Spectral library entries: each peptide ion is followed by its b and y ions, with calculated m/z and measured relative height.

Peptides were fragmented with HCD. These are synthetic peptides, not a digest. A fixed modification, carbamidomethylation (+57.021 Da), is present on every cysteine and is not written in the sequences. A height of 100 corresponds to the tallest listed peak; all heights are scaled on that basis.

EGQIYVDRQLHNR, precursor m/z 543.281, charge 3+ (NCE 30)
175.119	2	y1
187.071	2	b2
289.162	1	y2
315.130	8	b3
412.236	10	y6++
426.221	5	y3
469.749	11	y7++
519.284	37	y8++
600.815	100	y9++
601.812	12	b10++
657.357	43	y10++
667.363	2	y5
721.387	5	y11++
749.897	7	y12++

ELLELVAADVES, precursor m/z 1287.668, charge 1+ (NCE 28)
235.092	2	y2
243.134	35	b2
356.218	57	b3
485.261	75	b4
520.225	2	y5
591.262	6	y6
598.345	99	b5
690.330	8	y7
697.413	100	b6
768.450	68	b7
803.415	3	y8
839.487	37	b8
954.514	61	b9
1053.583	15	b10
1182.625	3	b11

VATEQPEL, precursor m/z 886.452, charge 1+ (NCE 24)
261.145	2	y2
272.160	3	b3
358.197	48	y3
401.203	7	b4
486.256	16	y4
529.262	100	b5
615.298	3	y5
626.314	5	b6
716.346	6	y6
755.357	12	b7

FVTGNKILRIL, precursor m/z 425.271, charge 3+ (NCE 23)
247.144	9	b2
401.287	2	y3
435.300	2	y7++
463.811	5	y8++
514.335	100	y9++
563.869	20	y10++
627.455	5	y5
755.550	1	y6

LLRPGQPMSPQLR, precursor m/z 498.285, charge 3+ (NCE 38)
175.119	37	y1
227.175	11	b2
257.161	12	y4++
288.203	9	y2
333.208	16	b6++
381.735	9	b7++
383.277	22	b3
414.723	4	y7++
416.262	10	y3
513.314	66	y4
537.351	18	b5
600.346	94	y5
633.840	4	y11++
665.409	100	b6
690.382	3	y12++
731.387	32	y6
828.440	46	y7

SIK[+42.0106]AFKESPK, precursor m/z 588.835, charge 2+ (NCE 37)
147.113	14	y1
201.123	22	b2
244.166	50	y2
331.198	38	y3
371.229	42	b3
403.724	2	y7++
442.266	8	b4
460.240	20	y4
488.777	80	y8++
588.335	31	y5
589.334	13	b5
735.404	56	y6
806.441	100	y7
846.472	7	b7
933.504	7	b8
976.546	88	y8

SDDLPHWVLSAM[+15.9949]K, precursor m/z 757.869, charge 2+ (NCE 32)
147.113	13	y1
203.066	12	b2
294.148	16	y2
318.093	100	b3
365.185	7	y3
431.177	8	b4
452.217	16	y4
494.258	16	y8++
528.230	4	b5
542.784	35	y9++
565.301	13	y5
575.780	1	b10++
599.326	6	y10++
611.299	1	b11++
656.840	7	y11++
664.370	13	y6
665.289	12	b6
714.353	1	y12++
850.449	22	y7
851.368	12	b7
950.437	16	b8
987.508	9	y8
1063.521	11	b9
1084.561	27	y9
1150.553	5	b10
1221.590	5	b11
1368.625	2	b12

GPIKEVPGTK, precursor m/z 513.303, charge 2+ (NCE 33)
147.113	31	y1
155.081	81	b2
248.160	11	y2
268.166	17	b3
305.182	8	y3
379.724	9	y7++
396.261	7	b4
402.235	100	y4
436.266	4	y8++
440.250	2	b9++
484.792	16	y9++
501.303	21	y5
525.303	10	b5
624.372	26	b6
630.346	39	y6
721.424	2	b7
758.441	61	y7
778.446	7	b8
871.525	18	y8
879.493	8	b9

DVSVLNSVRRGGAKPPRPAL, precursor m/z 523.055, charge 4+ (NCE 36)
215.103	5	b2
325.703	2	y6++
525.978	3	y15+++
553.346	2	y5
563.673	5	y16+++
596.695	9	y17+++
625.706	100	y18+++
650.398	2	y6
720.408	1	b14++

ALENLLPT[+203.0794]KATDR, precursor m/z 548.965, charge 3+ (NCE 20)
175.119	3	y1
185.128	30	b2
295.666	2	y5++
314.171	6	b3
428.214	3	b4
496.256	27	y7++
541.298	10	b5
552.798	23	y8++
609.340	7	y9++
654.382	8	b6
666.362	30	y10++
730.883	100	y11++
991.505	2	y7

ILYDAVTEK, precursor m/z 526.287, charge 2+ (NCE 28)
147.113	1	y1
227.175	24	b2
276.155	2	y2
377.203	9	y3
413.203	2	y7++
469.745	1	y8++
476.271	3	y4
547.309	11	y5
662.336	18	y6
825.399	100	y7
938.483	24	y8

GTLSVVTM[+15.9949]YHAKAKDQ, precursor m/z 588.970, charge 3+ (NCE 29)
147.076	30	y1
159.076	18	b2
262.103	2	y2
272.160	6	b3
359.193	11	b4
390.198	8	y3
399.217	1	y7++
458.261	3	b5
461.235	7	y4
480.749	3	y8++
554.266	9	y9++
557.329	1	b6
589.330	36	y5
604.790	55	y10++
654.324	96	y11++
660.367	9	y6
703.858	47	y12++
747.375	100	y13++
797.426	8	y7
803.917	18	y14++
805.412	1	b8
809.917	15	b15++
960.490	5	y8
1107.525	2	y9
1208.573	4	y10

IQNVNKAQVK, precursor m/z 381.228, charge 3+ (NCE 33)
147.113	96	y1
242.150	25	b2
246.181	57	y2
287.190	4	y5++
344.211	22	y6++
349.203	4	b6++
374.240	27	y3
393.745	16	y7++
445.277	97	y4
450.767	20	y8++
455.261	10	b4
514.796	9	y9++
573.372	53	y5
687.415	100	y6
786.483	30	y7
900.526	10	y8

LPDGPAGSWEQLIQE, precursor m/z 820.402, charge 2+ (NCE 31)
148.060	5	y1
276.119	78	y2
389.203	19	y3
551.282	12	b6
608.304	7	b7
695.336	18	b8
881.415	34	b9
1010.458	34	b10
1138.516	100	b11
1251.600	74	b12
1364.684	23	b13